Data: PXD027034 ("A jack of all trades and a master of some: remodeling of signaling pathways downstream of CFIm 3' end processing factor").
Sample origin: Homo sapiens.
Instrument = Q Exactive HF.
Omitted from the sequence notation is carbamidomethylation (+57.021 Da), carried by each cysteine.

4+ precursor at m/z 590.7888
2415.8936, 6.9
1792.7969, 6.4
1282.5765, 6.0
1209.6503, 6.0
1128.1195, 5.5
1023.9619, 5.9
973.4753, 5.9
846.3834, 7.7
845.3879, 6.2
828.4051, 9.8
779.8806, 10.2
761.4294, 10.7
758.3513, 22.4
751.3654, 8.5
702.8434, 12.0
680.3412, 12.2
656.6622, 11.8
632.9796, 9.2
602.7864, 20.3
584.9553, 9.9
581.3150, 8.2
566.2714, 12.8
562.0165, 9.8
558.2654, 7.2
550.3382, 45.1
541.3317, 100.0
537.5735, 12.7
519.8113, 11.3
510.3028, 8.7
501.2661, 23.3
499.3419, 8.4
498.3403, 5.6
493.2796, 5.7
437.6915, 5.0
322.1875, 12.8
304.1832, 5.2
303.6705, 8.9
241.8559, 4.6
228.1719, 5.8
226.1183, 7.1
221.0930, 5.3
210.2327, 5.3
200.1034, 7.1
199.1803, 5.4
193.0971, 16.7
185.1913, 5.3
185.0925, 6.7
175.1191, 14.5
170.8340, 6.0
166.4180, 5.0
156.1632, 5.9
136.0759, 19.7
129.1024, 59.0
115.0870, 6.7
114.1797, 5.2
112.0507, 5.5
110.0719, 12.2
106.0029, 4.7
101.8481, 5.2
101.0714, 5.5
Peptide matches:
1. VKAQT[Phospho]PPGPSLSGSKSPCPQEK | very strong
Modifications: phosphorylation on T5
Calculated monoisotopic mass: 2359.1243 Da
Precursor error: +0.8 ppm
Matched intensity: 32%
Bond coverage: 11 of 21
Source protein: Serine/arginine repetitive matrix protein 2 (SRRM2, Q9UQ35)
Protein positions: 999-1020
Residues whose order the peaks leave open: V1-K2, A3-T5, S10-L11, S12-S14, P17-C18, P19-K22
Explained peaks:
mz,ion
501.2661,y_4
758.3513,y_6
845.3879,y_7
973.4753,y_8
602.7864,y_11²⁺
702.8434,y_13²⁺
751.3654,y_14²⁺
779.8806,y_15²⁺
828.4051,y_16²⁺
584.9553,y_17³⁺
228.1719,b_2
129.1024,y_1-H2O
510.3028,b_5-H3PO4
304.1832,b_6-H3PO4²⁺
761.4294,b_8-H3PO4
101.0714,imm(Q)